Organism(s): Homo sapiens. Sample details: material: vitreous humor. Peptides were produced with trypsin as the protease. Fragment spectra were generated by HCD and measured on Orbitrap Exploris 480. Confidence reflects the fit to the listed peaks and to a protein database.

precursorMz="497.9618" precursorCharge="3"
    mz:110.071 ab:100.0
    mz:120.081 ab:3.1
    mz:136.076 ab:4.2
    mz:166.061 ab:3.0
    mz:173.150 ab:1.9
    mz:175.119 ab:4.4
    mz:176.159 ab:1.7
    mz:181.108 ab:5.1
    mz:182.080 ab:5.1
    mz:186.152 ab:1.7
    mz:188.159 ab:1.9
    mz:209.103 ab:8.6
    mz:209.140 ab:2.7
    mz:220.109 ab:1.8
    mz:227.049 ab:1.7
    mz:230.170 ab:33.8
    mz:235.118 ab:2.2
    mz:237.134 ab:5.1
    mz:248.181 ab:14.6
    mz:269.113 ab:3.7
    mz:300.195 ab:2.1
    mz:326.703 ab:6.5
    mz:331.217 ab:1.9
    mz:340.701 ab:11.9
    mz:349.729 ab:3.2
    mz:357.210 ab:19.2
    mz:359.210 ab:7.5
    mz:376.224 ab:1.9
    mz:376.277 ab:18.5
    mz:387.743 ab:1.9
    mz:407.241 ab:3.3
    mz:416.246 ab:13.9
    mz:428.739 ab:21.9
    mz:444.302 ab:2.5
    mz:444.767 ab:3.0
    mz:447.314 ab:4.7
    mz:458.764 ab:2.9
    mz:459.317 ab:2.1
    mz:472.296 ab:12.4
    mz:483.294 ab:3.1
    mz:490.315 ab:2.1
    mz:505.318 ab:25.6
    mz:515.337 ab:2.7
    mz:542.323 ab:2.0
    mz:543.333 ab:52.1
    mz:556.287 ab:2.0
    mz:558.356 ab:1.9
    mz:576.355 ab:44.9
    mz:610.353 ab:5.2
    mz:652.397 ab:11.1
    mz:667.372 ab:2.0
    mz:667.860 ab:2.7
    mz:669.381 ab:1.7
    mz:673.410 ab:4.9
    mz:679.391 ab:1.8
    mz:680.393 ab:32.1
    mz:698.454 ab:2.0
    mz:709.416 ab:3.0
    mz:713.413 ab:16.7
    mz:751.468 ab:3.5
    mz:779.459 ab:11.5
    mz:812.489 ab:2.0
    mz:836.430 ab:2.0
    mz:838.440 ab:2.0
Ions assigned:
376.277	y1 +K[TMT6plex]
505.318	y2 +E
576.355	y3 +A
713.413	y4 +H
357.210	y4++
812.489	y5 +V
359.210	b1 +[TMT6plex]-E
472.296	b2 +I
543.333	b3 +A
680.393	b4 +H
340.701	b4++
779.459	b5 +V
458.764	b6++ +H
331.217	a1
444.302	a2
515.337	a3
652.397	a4
751.468	a5
181.108	internal-AH-CO
209.103	internal-AH
209.140	internal-HV-CO
237.134	internal-HV
110.071	immonium H
230.170	whole tag
Candidate: [TMT6plex]-EIAHVHAEK[TMT6plex] (confidence 0.99)
Modifications: a TMT 6/10/11-plex tag on the N-terminus and a TMT 6/10/11-plex tag on K9
Elemental formula: C61[13C]8H112N16[15N]2O18
Theoretical neutral mass: 1490.8611 Da
Precursor mass error: +1.6 ppm
Explained intensity: 74%
Backbone bonds with an ion: 8 of 8
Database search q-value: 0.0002
Source protein: Armadillo-like helical domain-containing protein 4 (ARMH4, Q86TY3)
Observed mass: 1490.864 Da
Residues the ladder does not order: none